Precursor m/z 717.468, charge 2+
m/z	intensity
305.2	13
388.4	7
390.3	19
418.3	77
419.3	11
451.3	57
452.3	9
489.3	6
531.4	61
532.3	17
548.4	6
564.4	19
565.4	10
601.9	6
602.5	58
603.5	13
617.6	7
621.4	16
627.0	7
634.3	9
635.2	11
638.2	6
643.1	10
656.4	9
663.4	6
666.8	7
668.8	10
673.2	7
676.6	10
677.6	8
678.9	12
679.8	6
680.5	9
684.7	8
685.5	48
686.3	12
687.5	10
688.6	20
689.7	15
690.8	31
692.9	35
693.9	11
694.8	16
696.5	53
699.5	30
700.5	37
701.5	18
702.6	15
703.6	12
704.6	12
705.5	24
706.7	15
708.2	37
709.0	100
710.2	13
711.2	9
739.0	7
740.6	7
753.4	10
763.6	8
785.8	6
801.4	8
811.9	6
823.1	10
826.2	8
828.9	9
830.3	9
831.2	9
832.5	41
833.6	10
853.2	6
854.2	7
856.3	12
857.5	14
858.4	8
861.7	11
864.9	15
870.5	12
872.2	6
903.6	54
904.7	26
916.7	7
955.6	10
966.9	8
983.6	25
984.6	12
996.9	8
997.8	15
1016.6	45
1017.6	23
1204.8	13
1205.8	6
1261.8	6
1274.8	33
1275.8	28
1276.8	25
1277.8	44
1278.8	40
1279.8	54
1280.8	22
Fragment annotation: 451.3 y1+, 564.4 y2+, 621.4 y3+, 832.5 y5+, 903.6 y6+, 1016.6 y7+, 418.3 b1+, 531.4 b2+, 602.5 b3+, 870.5 b6+, 983.6 b7+, 390.3 a1+, 955.6 a7+, 708.2 prec-H2O++, 419.3 b1+ isotope, 452.3 y1+ isotope, 532.3 b2+ isotope, 833.6 y5+ isotope, 904.7 y6+ isotope, 984.6 b7+ isotope, 1017.6 y7+ isotope
Possible peptides:
  (tmtpro)-LIANPGLK(tmtpro) [fairly high, 95%]
Modified residues: a TMTpro tag on the N-terminus and a TMTpro tag on K8
Elemental formula: C54[13C]14H118N12[15N]4O16
Theoretical neutral mass: 1432.9263 Da
Explained intensity: 34%
Species: Homo sapiens
Order not shown by the fragments: N4-P5

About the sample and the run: Species sampled: Homo sapiens. Sample details: strain: HEK293A; material: cells; extract: streptavidin pulldown of biotinylated proteins; multiplexed conditions: Galphaq(Q209L)-TurboID, Galphaq(wild type)-TurboID, TurboID-CaaX control. Enzyme: trypsin. The fragmentation method was CID, and the measurements were made on Orbitrap Fusion. Fragment m/z values are accurate only to about 0.5.